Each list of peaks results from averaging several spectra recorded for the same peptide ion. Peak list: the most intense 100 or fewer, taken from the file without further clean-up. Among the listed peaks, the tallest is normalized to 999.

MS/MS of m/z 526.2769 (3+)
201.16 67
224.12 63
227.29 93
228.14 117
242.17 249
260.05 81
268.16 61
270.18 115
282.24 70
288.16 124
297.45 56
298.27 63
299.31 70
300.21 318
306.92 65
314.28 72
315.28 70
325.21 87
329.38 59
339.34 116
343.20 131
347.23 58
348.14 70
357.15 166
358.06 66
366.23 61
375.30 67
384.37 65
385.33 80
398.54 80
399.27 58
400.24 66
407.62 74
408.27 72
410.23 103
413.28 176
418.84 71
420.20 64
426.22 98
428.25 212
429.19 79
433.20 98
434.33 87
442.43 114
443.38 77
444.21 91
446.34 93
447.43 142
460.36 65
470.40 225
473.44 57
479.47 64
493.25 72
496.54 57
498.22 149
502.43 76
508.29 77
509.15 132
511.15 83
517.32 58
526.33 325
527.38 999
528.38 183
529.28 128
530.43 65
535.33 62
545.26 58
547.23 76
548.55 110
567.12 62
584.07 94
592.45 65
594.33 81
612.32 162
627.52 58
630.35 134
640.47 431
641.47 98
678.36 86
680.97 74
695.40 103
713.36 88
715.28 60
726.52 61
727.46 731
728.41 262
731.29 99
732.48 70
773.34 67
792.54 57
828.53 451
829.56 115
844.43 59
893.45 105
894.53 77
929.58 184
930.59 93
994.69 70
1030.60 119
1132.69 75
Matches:
#1 DATSATTTTSLGGL(+6.02)FK 0.99
Modified residues: a heavy SILAC label on L14; Species: Escherichia coli; Stretches of unproven order: D1-T3, S4-T6, L11-G12, L14-K16
Annotation: 727.46: y7, 828.53: y8, 640.47: y6, 728.41: y7+i, 470.40: y4, 428.25: b5-H2O, 929.58: y9, 413.28: y3, 357.15: b4-H2O, 630.35: b7-H2O, 288.16: b3, 1030.60: y10, 270.18: b3-H2O, 829.56: y8+i, 731.29: y15^2 or b8-H2O, 641.47: y6+i, 930.59: y9+i, 429.19: b5-H2O+i, 547.23: b6, 545.26: b12-H2O^2, 347.23: a4

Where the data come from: The sample analysed here came from Escherichia coli. The experiment used HCD for fragmentation. Fragment masses are of low resolution, good to about 0.5 m/z.